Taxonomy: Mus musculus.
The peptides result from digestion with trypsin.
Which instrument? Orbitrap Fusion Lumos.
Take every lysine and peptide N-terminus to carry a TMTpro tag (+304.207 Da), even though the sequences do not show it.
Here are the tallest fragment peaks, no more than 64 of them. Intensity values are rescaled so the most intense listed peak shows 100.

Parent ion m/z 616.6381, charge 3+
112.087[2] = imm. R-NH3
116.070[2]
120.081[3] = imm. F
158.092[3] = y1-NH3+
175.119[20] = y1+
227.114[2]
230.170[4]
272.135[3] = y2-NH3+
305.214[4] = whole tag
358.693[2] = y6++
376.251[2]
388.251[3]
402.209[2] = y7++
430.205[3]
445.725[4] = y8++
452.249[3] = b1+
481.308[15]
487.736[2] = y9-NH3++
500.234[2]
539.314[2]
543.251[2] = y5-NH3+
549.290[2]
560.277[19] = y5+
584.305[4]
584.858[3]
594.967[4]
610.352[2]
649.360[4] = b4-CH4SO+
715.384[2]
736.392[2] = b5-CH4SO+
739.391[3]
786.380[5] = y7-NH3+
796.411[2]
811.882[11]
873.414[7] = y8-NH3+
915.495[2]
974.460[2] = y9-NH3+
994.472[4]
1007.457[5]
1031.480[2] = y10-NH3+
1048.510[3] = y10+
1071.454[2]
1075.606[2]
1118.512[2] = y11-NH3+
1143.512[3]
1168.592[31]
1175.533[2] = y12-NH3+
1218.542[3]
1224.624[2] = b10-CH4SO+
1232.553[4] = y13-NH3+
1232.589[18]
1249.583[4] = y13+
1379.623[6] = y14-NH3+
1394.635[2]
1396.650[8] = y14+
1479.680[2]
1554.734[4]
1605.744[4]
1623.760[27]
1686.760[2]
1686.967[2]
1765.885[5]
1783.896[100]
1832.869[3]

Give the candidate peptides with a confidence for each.
M(ox)FGGSGTSSRPSSNR
Assignment confidence: firm
Competing matches: none

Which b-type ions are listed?
b1.

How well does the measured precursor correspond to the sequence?
Calculation gives m/z 616.6378, hence an error of +0.4 ppm.

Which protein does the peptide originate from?
Vimentin (Vim, P20152), residues 14 to 28.

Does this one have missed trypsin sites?
No, none.